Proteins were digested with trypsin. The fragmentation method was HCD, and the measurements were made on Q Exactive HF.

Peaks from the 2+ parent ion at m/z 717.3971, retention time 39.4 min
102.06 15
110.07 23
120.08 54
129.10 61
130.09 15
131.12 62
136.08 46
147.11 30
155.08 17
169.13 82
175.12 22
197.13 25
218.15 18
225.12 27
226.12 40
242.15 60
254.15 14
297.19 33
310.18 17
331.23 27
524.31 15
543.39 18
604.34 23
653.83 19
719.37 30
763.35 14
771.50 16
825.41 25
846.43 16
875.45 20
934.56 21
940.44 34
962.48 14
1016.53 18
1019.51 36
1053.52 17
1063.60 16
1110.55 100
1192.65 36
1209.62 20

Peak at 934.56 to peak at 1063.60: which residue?
Observed 129.04, residue mass 129.04, matched to glutamate (E).

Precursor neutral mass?
1432.780 Da, where the mass equals 2 times (m/z − 1.00728).

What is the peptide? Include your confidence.
LQEEYDILVLAK [near certain]

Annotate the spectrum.
147.11 [y1], 218.15 [y2], 331.23 [y3], 543.39 [y5], 771.50 [y7], 934.56 [y8], 1063.60 [y9], 1192.65 [y10], 242.15 [b2], 129.10 [y1-H2O], 130.09 [y1-NH3], 225.12 [b2-NH3], 102.06 [immonium E], 136.08 [immonium Y]
Probably co-isolated: DKGVEVFALGIGSGVDTSQLR, charge 3, m/z 716.72; its peaks: 175.12 [y1], 604.34 [y5], 719.37 [y6], 875.45 [y8], 962.48 [y9], 1019.51 [y10]